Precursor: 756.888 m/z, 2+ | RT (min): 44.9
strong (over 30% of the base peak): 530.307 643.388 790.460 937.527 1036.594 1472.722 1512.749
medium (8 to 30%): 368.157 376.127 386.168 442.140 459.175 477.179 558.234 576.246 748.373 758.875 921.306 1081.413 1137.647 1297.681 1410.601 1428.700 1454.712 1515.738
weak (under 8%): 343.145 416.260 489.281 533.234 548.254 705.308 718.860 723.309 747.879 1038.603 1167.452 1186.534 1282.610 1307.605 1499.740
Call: TNC[Carbamidomethyl]TVFFINQLR
Assignment confidence: confident, 99%
Alternatives: -
Modifications: carbamidomethylation on C3 | Chemical formula: C67H105N19O19S | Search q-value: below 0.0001 | From protein: Protein RecA (recA, A0A1J7CBC5) | Location: 187-198 | Taxon: Flavobacterium johnsoniae | Neutral mass: 1511.761 Da
Matched peaks: 376.127 b(3), 416.260 y(3), 477.179 b(4), 530.307 y(4), 548.254 a(5), 558.234 b(5)-H2O, 576.246 b(5), 643.388 y(5), 705.308 b(6)-H2O, 723.309 b(6), 747.879 parent-H2O^2, 748.373 parent-NH3^2, 790.460 y(6), 937.527 y(7), 1036.594 y(8), 1137.647 y(9), 1297.681 y(10)

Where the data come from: The biological source of the sample is Flavobacterium johnsoniae. Membranes pelleted by ultracentrifugation, inner membrane solubilized with N-lauroylsarcosine; FASP trypsin digestion; nanoElute2 60 min gradient, C18 25 cm column; timsTOF Pro PASEF; PEAKS label-free quantification. For digestion, trypsin was used. Run on timsTOF Pro.